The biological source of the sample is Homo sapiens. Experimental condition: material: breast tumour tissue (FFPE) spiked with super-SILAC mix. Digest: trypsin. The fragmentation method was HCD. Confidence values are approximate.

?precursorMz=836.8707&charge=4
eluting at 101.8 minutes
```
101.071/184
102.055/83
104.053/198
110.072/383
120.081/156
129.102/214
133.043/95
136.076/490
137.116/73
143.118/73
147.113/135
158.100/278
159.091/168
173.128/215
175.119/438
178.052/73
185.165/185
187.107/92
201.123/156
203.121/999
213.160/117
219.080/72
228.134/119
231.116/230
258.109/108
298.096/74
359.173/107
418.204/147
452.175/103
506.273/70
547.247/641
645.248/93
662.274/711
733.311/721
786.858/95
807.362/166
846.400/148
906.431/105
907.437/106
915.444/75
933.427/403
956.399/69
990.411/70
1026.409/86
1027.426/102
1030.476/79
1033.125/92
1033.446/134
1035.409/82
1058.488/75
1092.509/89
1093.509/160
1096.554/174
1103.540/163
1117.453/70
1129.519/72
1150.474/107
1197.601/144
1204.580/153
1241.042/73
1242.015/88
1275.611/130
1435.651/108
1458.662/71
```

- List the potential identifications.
  MVQEQC(cam)C(cam)HSQLEELHC(cam)ATGISLAN(deam)EQDR (99%)

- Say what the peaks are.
  203.12 (a2); 733.31 (y6); 662.27 (y5); 547.25 (y4); 175.12 (y1); 933.43 (y8); 110.07 (imm. H); 231.12 (b2); 173.13 (int(IS-CO)); 104.05 (imm. M); 101.07 (imm. Q); 1103.54 (y10); 201.12 (int(IS)); 1204.58 (y11); 846.40 (y7); 418.20 (y3); 1275.61 (y12); 228.13 (int(VQ)); 258.11 (int(QE)); 1435.65 (y13); 359.17 (b3); 133.04 (imm. C(cam)); 786.86 (y14(2+)); 645.25 (y5-NH3); 1026.41 (b16-H2O(2+)); 102.06 (imm. E); 1035.41 (b16(2+)); 298.10 (int(C(cam)H))

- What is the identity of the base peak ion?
  mz=203.121; ion=a2; description=the first 2 residues (MV), charge 1+, minus CO

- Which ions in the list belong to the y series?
  y1, y3, y4, y5, y6, y7, y8, y10, y11, y12, y13 and y14.

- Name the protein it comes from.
  Fibulin-1 (FBLN1, P23142), residues 63 to 90.

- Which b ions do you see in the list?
  b2, b3 and b16.